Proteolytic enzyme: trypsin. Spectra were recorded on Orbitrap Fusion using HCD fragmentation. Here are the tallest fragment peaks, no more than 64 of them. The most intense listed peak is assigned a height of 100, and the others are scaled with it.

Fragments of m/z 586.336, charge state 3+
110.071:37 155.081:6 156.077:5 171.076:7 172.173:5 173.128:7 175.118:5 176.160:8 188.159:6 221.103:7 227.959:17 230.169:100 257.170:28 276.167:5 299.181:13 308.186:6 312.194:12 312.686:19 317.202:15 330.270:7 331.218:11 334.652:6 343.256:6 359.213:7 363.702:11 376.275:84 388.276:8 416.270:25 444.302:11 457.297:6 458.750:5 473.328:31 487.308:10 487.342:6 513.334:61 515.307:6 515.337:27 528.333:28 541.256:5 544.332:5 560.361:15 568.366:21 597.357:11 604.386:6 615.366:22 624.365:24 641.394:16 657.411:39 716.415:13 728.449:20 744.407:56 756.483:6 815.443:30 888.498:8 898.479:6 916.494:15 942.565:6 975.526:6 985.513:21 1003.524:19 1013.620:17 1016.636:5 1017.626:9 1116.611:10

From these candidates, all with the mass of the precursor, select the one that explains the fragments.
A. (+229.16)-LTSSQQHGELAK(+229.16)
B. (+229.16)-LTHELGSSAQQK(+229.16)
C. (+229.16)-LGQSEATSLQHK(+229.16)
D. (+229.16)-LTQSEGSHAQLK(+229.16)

The answer is C, (+229.16)-LGQSEATSLQHK(+229.16).

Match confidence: 99%
Peaks accounted for: 110.07 (imm(H)), 230.17 (cleaved tag), 257.17 (y2++), 312.69 (y3-NH3++), 343.26 (b1), 376.28 (y1), 513.33 (y2), 528.33 (b3), 597.36 (b4-H2O), 615.37 (b4), 624.37 (y3-NH3), 641.39 (y3), 716.42 (a5), 744.41 (b5), 815.44 (b6), 888.50 (a7), 898.48 (b7-H2O), 916.49 (b7), 942.57 (y6), 975.53 (a8), 985.51 (b8-H2O), 1003.52 (b8), 1116.61 (b9)